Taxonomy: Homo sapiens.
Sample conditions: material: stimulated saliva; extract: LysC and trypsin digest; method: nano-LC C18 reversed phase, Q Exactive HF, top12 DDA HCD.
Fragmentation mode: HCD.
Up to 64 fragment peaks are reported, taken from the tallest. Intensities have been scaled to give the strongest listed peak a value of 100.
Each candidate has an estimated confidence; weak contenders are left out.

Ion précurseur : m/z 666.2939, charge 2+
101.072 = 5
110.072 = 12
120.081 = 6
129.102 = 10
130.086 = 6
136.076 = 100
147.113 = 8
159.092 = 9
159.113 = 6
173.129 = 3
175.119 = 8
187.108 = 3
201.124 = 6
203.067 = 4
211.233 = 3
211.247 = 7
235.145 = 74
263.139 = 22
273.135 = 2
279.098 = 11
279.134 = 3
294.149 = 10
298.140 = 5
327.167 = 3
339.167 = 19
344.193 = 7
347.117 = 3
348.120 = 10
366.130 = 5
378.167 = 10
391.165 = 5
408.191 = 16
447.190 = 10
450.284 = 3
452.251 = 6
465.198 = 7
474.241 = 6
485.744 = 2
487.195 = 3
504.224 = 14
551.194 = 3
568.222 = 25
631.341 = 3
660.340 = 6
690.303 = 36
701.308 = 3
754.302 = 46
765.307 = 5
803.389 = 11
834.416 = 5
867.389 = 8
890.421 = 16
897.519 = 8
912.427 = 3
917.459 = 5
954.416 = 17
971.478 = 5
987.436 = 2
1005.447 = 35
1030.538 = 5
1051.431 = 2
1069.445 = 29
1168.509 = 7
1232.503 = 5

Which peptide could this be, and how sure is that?
VYDSIWC(cam)NM(ox)K (confident, 99%)

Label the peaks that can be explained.
136.076 (immonium Y), 235.145 (a2), 754.302 (y5), 690.303 (y5-CH4SO), 1005.447 (y8-CH4SO), 1069.445 (y8), 568.222 (y4), 263.139 (b2), 954.416 (y7), 890.421 (y7-CH4SO), 408.191 (y3), 504.224 (y4-CH4SO), 803.389 (y6-CH4SO), 279.098 (int. YD), 348.120 (int. YDS-H2O), 129.102 (y1-H2O), 447.190 (b4-H2O), 294.149 (y2), 378.167 (b3), 159.092 (immonium W), 147.113 (y1), 867.389 (y6), 344.193 (y3-CH4SO), 1168.509 (y9-CH4SO), 465.198 (b4), 130.086 (y1-NH3), 201.124 (int. SI), 1232.503 (y9), 366.130 (int. YDS), 391.165 (y3-NH3), 203.067 (int. DS), 551.194 (y4-NH3), 173.129 (int. SI-CO), 347.117 (int. WC(cam)), 1051.431 (y8-H2O)

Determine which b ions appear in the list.
b2, b3 and b4.